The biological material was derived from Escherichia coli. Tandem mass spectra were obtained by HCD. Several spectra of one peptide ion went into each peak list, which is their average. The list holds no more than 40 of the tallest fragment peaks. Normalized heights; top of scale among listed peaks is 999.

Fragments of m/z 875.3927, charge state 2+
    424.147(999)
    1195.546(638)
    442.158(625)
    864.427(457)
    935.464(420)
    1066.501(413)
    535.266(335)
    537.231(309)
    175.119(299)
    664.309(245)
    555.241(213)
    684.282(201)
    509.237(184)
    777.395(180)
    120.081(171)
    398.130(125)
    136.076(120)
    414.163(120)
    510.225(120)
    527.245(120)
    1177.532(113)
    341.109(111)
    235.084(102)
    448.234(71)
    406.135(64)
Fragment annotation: 175.12 is y1, 448.23 is y3, 535.27 is y4, 664.31 is y5, 777.40 is y6, 864.43 is y7, 935.46 is y8, 1066.50 is y9, 1195.55 is y10, 341.11 is b3, 442.16 is b4, 555.24 is b5, 684.28 is b6, 1177.53 is y10-H2O, 424.15 is b4-H2O, 537.23 is b5-H2O, 414.16 is a4, 527.25 is a5
Assignment: Q(pyro)DNTIEMASLESC(cam)IR 0.99
PTMs: cyclisation to pyroglutamate on Q1 and carbamidomethylation on C13 | Formula: C70H116N20O28S2 | Intensity explained: 87% | Bond coverage: 11 of 14 | Protein: Glutamine--tRNA ligase (glnS, P00962) | Residues: 319-333 | Stretches of unproven order: Q1-N3, C13-I14